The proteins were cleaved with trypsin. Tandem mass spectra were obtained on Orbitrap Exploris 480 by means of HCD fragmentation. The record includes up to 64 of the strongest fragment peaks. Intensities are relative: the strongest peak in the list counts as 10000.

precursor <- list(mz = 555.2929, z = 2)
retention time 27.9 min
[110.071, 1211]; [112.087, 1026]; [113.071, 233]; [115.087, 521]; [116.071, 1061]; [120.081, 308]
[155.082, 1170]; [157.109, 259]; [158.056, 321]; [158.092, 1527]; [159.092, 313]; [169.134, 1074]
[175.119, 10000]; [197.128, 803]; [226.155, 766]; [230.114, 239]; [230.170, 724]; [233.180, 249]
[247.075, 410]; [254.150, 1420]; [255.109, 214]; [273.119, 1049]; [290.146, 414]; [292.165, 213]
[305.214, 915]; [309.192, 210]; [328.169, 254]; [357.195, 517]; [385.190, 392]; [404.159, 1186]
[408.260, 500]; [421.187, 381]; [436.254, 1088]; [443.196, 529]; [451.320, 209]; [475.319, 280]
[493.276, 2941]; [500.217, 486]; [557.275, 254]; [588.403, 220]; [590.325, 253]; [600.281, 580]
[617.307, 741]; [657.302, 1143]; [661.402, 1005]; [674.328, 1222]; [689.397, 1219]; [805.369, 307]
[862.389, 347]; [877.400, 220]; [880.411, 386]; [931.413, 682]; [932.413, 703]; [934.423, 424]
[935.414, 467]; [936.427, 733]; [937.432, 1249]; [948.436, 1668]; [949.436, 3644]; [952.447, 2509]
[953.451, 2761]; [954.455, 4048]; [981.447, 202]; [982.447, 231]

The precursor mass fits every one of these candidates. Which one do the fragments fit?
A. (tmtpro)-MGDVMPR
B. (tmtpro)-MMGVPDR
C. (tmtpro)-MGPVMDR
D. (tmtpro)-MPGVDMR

(tmtpro)-MGPVMDR, candidate C.

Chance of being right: 0.99
Fragment assignments:
175.119 → y1
493.276 → b2
158.092 → y1-NH3
254.150 → int(GPV)
674.328 → y6
689.397 → b4
404.159 → y3-NH3
657.302 → y6-NH3
436.254 → b1
273.119 → y2-NH3
112.087 → imm R-NH3
661.402 → a4
305.214 → cleaved tag
617.307 → y5
600.281 → y5-NH3
443.196 → int(PVMD)
408.260 → a1
290.146 → y2
385.190 → int(GPVM)
421.187 → y3
157.109 → y1-H2O
328.169 → int(PVM)
590.325 → b3